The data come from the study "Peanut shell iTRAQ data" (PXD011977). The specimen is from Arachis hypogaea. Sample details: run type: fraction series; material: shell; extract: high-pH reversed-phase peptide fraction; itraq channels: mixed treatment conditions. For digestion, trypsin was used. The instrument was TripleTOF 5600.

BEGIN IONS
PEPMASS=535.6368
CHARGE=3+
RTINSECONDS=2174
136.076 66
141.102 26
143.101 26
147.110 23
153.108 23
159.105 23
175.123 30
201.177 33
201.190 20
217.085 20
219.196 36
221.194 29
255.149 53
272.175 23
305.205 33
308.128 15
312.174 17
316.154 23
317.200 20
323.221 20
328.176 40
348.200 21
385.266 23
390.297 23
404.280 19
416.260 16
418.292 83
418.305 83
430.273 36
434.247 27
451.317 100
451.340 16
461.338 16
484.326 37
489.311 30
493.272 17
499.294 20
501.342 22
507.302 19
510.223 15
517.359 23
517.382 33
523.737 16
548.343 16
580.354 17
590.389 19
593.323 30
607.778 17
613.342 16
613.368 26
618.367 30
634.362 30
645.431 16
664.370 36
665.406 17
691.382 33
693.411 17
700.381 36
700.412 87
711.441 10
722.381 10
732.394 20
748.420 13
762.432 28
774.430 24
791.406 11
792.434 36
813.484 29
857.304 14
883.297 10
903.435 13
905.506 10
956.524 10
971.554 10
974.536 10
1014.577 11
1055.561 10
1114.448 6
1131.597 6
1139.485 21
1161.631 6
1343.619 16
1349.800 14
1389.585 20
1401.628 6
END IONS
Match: (itraq8)-LTDGTLSEVLPR [0.99]
Error: -12.6 ppm
Identified fragments: 255.149 y2-NH3; 272.175 y2; 390.297 a1; 418.292 b1; 484.326 y4; 501.342 b2-H2O; 613.368 y5; 634.362 b3; 691.382 b4; 700.412 y6; 774.430 b5-H2O; 792.434 b5; 813.484 y7; 971.554 y9; 974.536 b7-H2O